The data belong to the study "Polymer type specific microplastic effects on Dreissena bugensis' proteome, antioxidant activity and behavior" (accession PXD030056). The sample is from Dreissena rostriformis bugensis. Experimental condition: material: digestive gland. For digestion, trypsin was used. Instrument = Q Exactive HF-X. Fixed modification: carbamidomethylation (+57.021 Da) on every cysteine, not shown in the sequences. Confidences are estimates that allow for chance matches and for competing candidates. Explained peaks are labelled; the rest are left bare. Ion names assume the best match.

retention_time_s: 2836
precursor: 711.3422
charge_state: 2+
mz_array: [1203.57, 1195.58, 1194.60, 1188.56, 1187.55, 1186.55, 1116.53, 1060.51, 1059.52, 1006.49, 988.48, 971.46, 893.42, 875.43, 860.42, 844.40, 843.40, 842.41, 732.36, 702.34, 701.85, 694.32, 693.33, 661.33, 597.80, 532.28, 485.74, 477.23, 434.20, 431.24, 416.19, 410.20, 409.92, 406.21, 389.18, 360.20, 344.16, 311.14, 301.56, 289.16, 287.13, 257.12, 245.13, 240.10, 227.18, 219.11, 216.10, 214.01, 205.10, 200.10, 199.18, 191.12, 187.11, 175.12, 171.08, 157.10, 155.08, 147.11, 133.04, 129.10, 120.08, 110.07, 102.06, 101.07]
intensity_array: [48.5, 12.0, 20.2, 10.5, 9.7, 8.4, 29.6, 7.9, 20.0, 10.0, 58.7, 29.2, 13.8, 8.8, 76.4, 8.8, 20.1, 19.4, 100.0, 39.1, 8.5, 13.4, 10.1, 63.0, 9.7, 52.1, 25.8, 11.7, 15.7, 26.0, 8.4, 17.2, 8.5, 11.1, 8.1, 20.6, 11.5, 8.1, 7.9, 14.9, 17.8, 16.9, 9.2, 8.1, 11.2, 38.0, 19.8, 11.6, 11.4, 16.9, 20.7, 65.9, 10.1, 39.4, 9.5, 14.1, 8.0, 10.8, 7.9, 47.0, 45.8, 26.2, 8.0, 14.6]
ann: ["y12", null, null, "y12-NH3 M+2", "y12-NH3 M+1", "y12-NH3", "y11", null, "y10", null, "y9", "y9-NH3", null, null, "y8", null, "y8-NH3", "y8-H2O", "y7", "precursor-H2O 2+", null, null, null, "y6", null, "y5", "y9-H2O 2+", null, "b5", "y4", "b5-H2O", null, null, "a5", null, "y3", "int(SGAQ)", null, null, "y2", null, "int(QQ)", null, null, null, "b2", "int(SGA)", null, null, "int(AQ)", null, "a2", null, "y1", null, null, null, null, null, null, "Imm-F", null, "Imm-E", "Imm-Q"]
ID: AFSGAQQAETAANR (0.99)
PTMs: none; Precursor error: +0.2 ppm; Cleavages seen: 12 of 13; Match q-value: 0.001; From protein: F-actin cross-linking protein (DPMN_090261, A0A9D4KXE1); Specificity: one end was not made by the enzyme; Residues the ladder does not order: A1-F2